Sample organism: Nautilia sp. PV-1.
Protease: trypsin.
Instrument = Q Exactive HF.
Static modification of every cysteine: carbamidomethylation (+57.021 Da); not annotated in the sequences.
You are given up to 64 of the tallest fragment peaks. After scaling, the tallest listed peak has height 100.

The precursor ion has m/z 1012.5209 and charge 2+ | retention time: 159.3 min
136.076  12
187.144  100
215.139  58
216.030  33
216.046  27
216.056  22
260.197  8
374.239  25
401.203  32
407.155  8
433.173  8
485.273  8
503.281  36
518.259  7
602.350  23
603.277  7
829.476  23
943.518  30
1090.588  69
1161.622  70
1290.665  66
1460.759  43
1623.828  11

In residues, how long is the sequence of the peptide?
It has 18 residues.

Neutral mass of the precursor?
2023.027 Da = 2 × (m/z − 1.00728).

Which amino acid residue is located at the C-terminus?
Lysine, K.

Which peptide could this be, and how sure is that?
TIADYGLEAFNNLVENLK
Reliability: 99%

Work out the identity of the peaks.
136.076	immonium Y
187.144	a2+
215.139	b2+
260.197	y2+
374.239	y3+
401.203	b4+
407.155	internal ADYG
485.273	y4-H2O+
503.281	y4+
602.350	y5+
603.277	b6-H2O+
829.476	y7+
943.518	y8+
1090.588	y9+
1161.622	y10+
1290.665	y11+
1460.759	y13+
1623.828	y14+

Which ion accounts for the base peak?
Identity of m/z 187.144: a2+ - the first 2 residues (TI), charge 1+, minus CO.